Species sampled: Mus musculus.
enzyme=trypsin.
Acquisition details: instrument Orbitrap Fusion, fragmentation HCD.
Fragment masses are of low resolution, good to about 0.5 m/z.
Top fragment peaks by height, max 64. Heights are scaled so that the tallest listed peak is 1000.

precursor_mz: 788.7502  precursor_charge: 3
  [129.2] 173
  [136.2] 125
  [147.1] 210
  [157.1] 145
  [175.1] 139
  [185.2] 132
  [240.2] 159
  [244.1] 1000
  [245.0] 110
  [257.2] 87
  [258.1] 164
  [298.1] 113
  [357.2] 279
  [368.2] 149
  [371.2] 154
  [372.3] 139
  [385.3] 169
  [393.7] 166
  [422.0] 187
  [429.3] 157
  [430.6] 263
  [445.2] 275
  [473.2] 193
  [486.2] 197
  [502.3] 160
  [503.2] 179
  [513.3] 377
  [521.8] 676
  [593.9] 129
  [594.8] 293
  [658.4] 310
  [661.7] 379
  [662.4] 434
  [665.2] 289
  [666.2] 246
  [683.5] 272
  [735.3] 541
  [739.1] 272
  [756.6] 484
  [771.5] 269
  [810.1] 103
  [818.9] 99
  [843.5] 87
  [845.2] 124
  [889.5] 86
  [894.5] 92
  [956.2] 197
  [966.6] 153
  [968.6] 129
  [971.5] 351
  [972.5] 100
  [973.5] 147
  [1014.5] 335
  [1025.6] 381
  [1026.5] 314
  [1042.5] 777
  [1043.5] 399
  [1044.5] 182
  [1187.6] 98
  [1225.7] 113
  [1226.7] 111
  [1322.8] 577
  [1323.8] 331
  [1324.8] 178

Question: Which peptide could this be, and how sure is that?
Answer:
1. TRNTGQQGQAPSLGQQQQVLPK (very high)

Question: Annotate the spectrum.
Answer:
147.1: y1
240.2: b2-H2O
244.1: y2
258.1: b2
357.2: y3
393.7: b7++
445.2: a4
473.2: b4
486.2: b9++
502.3: a5
513.3: b5-NH3 or y9++
521.8: b10++
658.4: b6
661.7: y12++ or b13-H2O++
843.5: b8
968.6: y8
971.5: b9
972.5: b9 13C
1014.5: a10
1025.6: y9
1026.5: y9 13C
1042.5: b10
1043.5: b10 13C
1225.7: y11
1322.8: y12
1323.8: y12 13C

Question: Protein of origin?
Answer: Mediator of RNA polymerase II transcription subunit 13 (Med13, Q5SWW4), residues 434 to 455.

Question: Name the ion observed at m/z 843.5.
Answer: m/z 843.5 is due to b8, that is, the first 8 residues (TRNTGQQG), charge 1+.

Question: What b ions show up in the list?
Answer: b2, b4, b6, b7, b8, b9 and b10.

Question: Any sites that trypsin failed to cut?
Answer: 1, on the C-terminal side of R2.